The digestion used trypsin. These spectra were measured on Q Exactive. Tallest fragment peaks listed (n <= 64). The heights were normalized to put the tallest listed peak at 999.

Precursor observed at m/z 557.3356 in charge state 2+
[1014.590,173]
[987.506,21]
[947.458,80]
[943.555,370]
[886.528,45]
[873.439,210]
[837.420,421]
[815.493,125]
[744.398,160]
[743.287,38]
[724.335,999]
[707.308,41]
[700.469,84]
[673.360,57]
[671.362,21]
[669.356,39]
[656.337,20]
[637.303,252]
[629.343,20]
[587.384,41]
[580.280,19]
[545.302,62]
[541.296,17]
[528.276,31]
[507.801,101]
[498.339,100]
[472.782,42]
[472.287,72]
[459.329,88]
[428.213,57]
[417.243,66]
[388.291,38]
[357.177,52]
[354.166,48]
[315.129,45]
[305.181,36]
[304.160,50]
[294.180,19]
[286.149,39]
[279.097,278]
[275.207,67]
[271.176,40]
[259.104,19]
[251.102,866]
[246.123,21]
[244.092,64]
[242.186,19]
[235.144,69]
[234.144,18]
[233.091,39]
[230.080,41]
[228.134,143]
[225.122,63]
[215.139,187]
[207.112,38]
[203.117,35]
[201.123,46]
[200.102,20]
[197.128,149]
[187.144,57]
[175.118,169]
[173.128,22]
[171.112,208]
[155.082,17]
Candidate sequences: {"VAGADLQALKK": "99%"}
Theoretical neutral mass: 1112.6554 Da; Intensity explained: 26%; Cleavages seen: 9 of 10; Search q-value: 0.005
Peak assignments: b2 (171.112), internal AGA (200.102), b3 (228.134), internal GAD (244.092), y2 (275.207), internal AGAD (315.129), internal DLQ (357.177), y3 (388.291), internal ADLQ (428.213), y4 (459.329), y9++ (472.287), y10++ (507.801), y5 (587.384), y6 (700.469), y7 (815.493), y8 (886.528), y9 (943.555), y10 (1014.590)